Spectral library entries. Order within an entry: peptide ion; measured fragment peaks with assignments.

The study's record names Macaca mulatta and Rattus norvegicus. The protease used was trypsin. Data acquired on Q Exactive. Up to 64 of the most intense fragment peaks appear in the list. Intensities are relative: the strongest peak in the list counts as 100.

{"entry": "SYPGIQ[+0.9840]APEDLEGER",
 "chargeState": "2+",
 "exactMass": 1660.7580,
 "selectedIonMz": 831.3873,
 "ions": [[120.081, 20], [127.086, 3, "int PG-CO"], [129.102, 23], [130.086, 6], [136.076, 8, "imm. Y"], [137.009, 12], [143.118, 11, "int GI-CO"], [147.113, 7], [155.081, 45, "int PG"], [168.981, 14], [171.113, 9, "int GI"], [172.108, 3], [175.119, 11, "y1"], [185.092, 5], [187.144, 3], [204.086, 3], [215.139, 6, "int IQ[+0.9840]-CO"], [223.107, 23, "a2"], [226.118, 6], [227.103, 6, "int PE"], [240.170, 18], [243.133, 3, "int IQ[+0.9840]"], [244.165, 6], [268.165, 23, "int PGI"], [294.147, 6], [314.172, 4, "int IQ[+0.9840]A"], [346.140, 6], [351.202, 11], [355.161, 5], [361.183, 10, "y3"], [369.215, 9], [379.198, 6], [387.166, 3, "b4-H2O"], [397.207, 29, "int PGIQ[+0.9840]"], [438.154, 6], [440.169, 21], [440.250, 7], [468.244, 19, "int PGIQ[+0.9840]A"], [511.285, 3], [539.283, 3], [597.407, 5], [599.820, 3], [603.307, 19, "y5"], [661.828, 6], [695.346, 3], [700.425, 6], [706.339, 30, "y13^2"], [710.349, 6], [718.337, 7, "b7"], [738.334, 3], [765.367, 9], [767.369, 18], [828.421, 5], [937.353, 23], [944.430, 100, "b9"], [1012.488, 12], [1015.468, 50, "y9"], [1108.477, 3], [1126.494, 9, "y10-H2O"], [1144.510, 54, "y10"], [1198.639, 15], [1257.596, 10, "y11"], [1314.621, 21, "y12"], [1411.664, 12, "y13"]]}
Match confidence: high, 99%

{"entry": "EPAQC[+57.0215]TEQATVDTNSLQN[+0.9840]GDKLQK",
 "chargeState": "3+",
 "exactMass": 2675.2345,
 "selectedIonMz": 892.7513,
 "ions": [[186.076, 10], [200.102, 68], [204.086, 19], [205.060, 16], [209.090, 12, "b2-H2O"], [217.081, 12], [231.097, 34], [241.081, 14], [244.093, 15], [246.156, 18], [252.134, 34], [258.144, 12, "y2-NH3"], [259.092, 17], [272.171, 20], [275.170, 12, "y2"], [297.155, 79, "int PAQ"], [330.062, 12], [356.159, 12], [359.135, 18], [380.192, 16], [388.254, 12, "y3"], [408.187, 51, "b4-H2O"], [425.211, 39], [439.099, 100], [457.111, 99], [467.217, 11], [479.093, 16], [516.349, 41, "y4"], [568.219, 33, "b5-H2O"], [586.795, 17], [599.328, 14], [688.399, 70, "y6"], [803.417, 53, "y7"], [834.892, 14], [843.406, 12], [843.913, 39], [844.942, 61], [913.453, 12, "y8-H2O"], [914.460, 34, "y8-NH3"], [915.452, 20], [917.417, 41], [931.478, 44, "y8"], [944.366, 17, "b8"], [995.993, 15], [1015.403, 13, "b9"], [1039.488, 16], [1045.559, 13], [1046.510, 20], [1073.505, 15], [1076.551, 16], [1098.447, 15, "b10-H2O"], [1099.474, 14], [1109.507, 18], [1113.027, 19], [1126.009, 15, "y20^2"], [1126.538, 15], [1131.589, 45, "y10"], [1132.607, 13], [1187.558, 18], [1245.630, 16, "y11"], [1246.644, 18, "y11+i"], [1346.681, 15, "y12"], [1444.685, 16, "y13-NH3"], [1461.719, 52, "y13"]]}
Match confidence: high, 98%

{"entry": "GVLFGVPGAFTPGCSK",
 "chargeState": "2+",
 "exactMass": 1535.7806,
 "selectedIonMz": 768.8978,
 "ions": [[120.080, 13, "imm. F"], [129.102, 14, "a2"], [137.008, 6], [147.112, 3, "y1"], [155.081, 3, "int PG"], [157.097, 9, "b2"], [183.148, 3], [205.096, 4, "int FG"], [211.143, 7], [214.117, 3], [225.159, 4], [226.118, 5, "int PGA"], [233.164, 7, "int LF-CO"], [259.090, 3], [259.143, 3], [261.159, 7, "int LF"], [270.180, 18, "b3"], [285.191, 4], [304.164, 4, "int FGV"], [313.185, 4], [315.204, 4], [316.165, 3], [318.180, 9, "int LFG"], [324.227, 10], [327.200, 5], [333.191, 4], [345.122, 3, "int PGCS"], [345.190, 3], [361.185, 9], [363.134, 3], [372.226, 7], [373.183, 5, "int PGAF"], [375.199, 3], [387.238, 3], [389.253, 7, "a4"], [398.276, 4], [415.232, 6], [417.248, 4, "b4"], [426.269, 5], [429.249, 7], [432.258, 8], [443.299, 3], [446.277, 8, "a5"], [456.219, 8], [460.254, 8], [471.292, 6], [473.215, 9, "y5-H2O"], [474.269, 6, "b5"], [482.728, 10, "y10^2"], [491.226, 74, "y5"], [528.315, 9], [545.343, 13], [555.328, 6, "b6-H2O"], [573.343, 4], [574.262, 2, "y6-H2O"], [592.273, 14, "y6"], [739.340, 5, "y7"], [810.375, 4, "y8"], [867.402, 6, "y9"], [946.440, 10, "y10-H2O"], [964.450, 100, "y10"], [1063.518, 3, "y11"], [1120.542, 10, "y12"], [1267.611, 4, "y13"]]}
Match confidence: high, 99%

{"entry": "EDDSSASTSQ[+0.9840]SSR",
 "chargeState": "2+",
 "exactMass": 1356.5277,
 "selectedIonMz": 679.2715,
 "ions": [[97.029, 8], [102.055, 10, "a1"], [112.050, 95], [123.924, 5], [128.070, 5], [129.102, 44], [129.111, 5], [136.061, 100], [152.056, 20], [157.060, 8], [175.071, 6], [175.119, 14, "y1"], [181.060, 6], [199.070, 7], [203.065, 6], [217.081, 7, "a2"], [227.065, 29, "b2-H2O"], [244.164, 10], [284.833, 6], [306.048, 7], [314.096, 6], [330.057, 25], [339.166, 9], [342.092, 40, "b3-H2O"], [347.229, 5], [348.068, 6], [349.180, 18, "y3"], [411.110, 5], [429.124, 22, "b4-H2O"], [448.211, 17], [458.149, 5], [470.147, 6], [480.134, 22], [498.140, 8], [537.279, 16], [538.296, 49], [563.299, 32], [564.311, 51], [565.257, 26, "y5"], [581.308, 10], [582.319, 49], [629.793, 10], [666.300, 33, "y6"], [717.312, 7], [753.333, 96, "y7"], [824.367, 59, "y8"], [911.401, 48, "y9"], [998.434, 9, "y10"], [1113.445, 17, "y11"]]}
Match confidence: high, 98%

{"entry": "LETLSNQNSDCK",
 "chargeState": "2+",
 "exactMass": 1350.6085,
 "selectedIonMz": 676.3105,
 "ions": [[97.486, 4], [102.055, 8, "imm. E"], [104.053, 11], [129.102, 100, "y1-H2O"], [136.075, 28], [137.008, 6], [147.112, 6, "y1"], [168.981, 4], [175.119, 15], [185.091, 5], [187.144, 18], [197.128, 4], [201.123, 7], [213.086, 5], [215.139, 39, "a2"], [226.118, 6], [228.134, 5], [229.118, 9], [243.134, 32, "b2"], [244.131, 4], [249.159, 40], [250.121, 13, "y2"], [260.142, 11], [272.124, 5], [277.154, 25], [288.203, 14], [326.170, 12, "b3-H2O"], [344.181, 17, "b3"], [348.190, 6], [375.167, 8], [383.213, 8], [385.087, 9], [412.734, 5], [413.202, 4], [452.180, 5, "y4"], [461.260, 10], [503.222, 5], [546.285, 5], [566.224, 11, "y5"], [611.283, 12], [694.278, 6, "y6"], [727.406, 6], [746.316, 5], [762.358, 21], [769.354, 11], [808.322, 10, "y7"], [824.461, 11], [833.352, 12], [840.395, 8], [877.381, 14], [878.346, 6], [895.354, 40, "y8"], [904.378, 11], [908.488, 5], [921.513, 21], [941.436, 8], [978.430, 25], [1005.441, 10], [1008.433, 15, "y9"], [1012.474, 15], [1075.447, 7], [1076.473, 21], [1093.462, 62], [1109.486, 23, "y10"]]}
Match confidence: high, 99%